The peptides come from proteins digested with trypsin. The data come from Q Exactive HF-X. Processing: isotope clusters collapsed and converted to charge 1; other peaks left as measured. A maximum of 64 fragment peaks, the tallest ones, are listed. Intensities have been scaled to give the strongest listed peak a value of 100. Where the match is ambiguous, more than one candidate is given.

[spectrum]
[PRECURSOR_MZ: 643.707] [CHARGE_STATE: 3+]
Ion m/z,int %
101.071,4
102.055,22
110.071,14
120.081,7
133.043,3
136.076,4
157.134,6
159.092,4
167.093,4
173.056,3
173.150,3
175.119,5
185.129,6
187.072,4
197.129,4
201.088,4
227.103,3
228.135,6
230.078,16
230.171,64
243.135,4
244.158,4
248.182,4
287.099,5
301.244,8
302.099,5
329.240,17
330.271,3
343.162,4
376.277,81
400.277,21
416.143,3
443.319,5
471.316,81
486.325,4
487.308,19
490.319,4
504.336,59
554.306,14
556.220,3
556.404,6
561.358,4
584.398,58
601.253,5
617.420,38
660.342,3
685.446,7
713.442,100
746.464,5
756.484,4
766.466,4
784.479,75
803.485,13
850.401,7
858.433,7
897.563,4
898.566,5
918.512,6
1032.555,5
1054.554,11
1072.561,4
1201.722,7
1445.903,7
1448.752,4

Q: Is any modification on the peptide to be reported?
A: Yes. To report: a TMT 6/10/11-plex tag on the N-terminus and a TMT 6/10/11-plex tag on K14.

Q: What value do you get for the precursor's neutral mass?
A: From (m/z − 1.00728) × 3 we get 1928.099 Da.

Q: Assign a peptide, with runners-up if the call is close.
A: (+229.16)-VAAIEALNDGELQK(+229.16)
Chance of being right: 99%

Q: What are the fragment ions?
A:
| m/z | ion |
|---|---|
| 101.071 | Q immonium |
| 102.055 | E immonium |
| 157.134 | int AI-CO |
| 173.056 | int DG |
| 185.129 | int AI |
| 187.072 | int GE |
| 201.088 | int EA |
| 228.135 | int LN |
| 230.078 | int ND |
| 230.171 | intact tag |
| 243.135 | int IE |
| 244.158 | y2-NH3 2+ |
| 287.099 | int NDG |
| 301.244 | a1 |
| 302.099 | int DGE |
| 329.240 | b1 |
| 343.162 | int LND |
| 376.277 | y1 |
| 400.277 | b2 |
| 416.143 | int NDGE |
| 443.319 | a3 |
| 471.316 | b3 |
| 486.325 | y2-H2O |
| 487.308 | y2-NH3 |
| 504.336 | y2 |
| 556.404 | a4 |
| 584.398 | b4 |
| 617.420 | y3 |
| 685.446 | a5 |
| 713.442 | b5 |
| 746.464 | y4 |
| 756.484 | a6 |
| 766.466 | b6-H2O |
| 784.479 | b6 |
| 803.485 | y5 |
| 897.563 | b7 |
| 918.512 | y6 |
| 1032.555 | y7 |

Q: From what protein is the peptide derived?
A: Putative protein FAM10A4 (ST13P4, Q8IZP2), residues 115 to 128 (other genes whose proteins hold it: 1).

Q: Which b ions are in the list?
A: b1, b2, b3, b4, b5, b6 and b7.